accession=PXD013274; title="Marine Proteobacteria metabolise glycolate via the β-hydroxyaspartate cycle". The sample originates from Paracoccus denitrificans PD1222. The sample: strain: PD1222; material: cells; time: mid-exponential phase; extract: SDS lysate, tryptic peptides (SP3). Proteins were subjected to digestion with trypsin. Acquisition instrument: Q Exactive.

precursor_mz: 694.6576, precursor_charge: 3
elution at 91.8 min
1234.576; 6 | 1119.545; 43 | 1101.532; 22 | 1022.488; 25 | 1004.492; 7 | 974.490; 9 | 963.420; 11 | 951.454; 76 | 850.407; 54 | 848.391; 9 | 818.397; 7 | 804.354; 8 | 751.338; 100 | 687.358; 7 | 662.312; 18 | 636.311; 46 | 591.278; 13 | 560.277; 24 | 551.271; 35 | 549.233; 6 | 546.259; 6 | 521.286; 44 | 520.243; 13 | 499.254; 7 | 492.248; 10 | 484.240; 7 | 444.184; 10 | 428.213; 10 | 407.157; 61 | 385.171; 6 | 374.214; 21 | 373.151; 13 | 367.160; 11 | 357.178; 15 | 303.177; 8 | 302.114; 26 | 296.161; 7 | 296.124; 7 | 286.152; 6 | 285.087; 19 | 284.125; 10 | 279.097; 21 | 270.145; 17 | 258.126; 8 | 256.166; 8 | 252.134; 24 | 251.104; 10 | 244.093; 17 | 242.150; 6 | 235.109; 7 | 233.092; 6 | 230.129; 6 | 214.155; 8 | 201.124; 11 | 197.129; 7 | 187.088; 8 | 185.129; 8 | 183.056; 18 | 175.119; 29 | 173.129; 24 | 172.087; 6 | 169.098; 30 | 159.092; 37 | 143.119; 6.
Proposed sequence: YDQIAAWDPATVDDFAQR
P(correct): 99%
PTMs: none
Molecular formula: C93H132N24O31
Calculated monoisotopic mass: 2080.9490 Da
Bond coverage: 16 of 17
Organism: Paracoccus denitrificans
Order not fixed by the main ion series: Y1-D2
Identified fragments:
y(1)	175.119
y(2)	303.177
y(3)	374.214
y(4)	521.286
y(5)	636.311
y(6)	751.338
y(7)	850.407
y(8)	951.454
y(9)	1022.488
y(10)	1119.545
y(10)^2	560.277
y(11)	1234.576
b(2)	279.097
b(3)	407.157
b(4)	520.243
b(5)	591.278
b(6)	662.312
b(7)	848.391
b(8)	963.420
y(2)-17	286.152
y(9)-18	1004.492
y(10)-18	1101.532
y(10)-18^2	551.271
a(2)	251.104
a(4)	492.248
internal-PA	169.098
internal-TV-28	173.129
internal-IA	185.129
internal-TV	201.124
internal-QI-28	214.155
internal-AW-28	230.129
internal-QI	242.150
internal-DQ	244.093
internal-PAT-18	252.134
internal-IAA	256.166
internal-AW	258.126
internal-PAT	270.145
internal-DPA	284.125
internal-WD	302.114
internal-DQI	357.178
internal-AWD	373.151
internal-DPAT	385.171
internal-DQIA	428.213
internal-PATVD	484.240
W immonium	159.092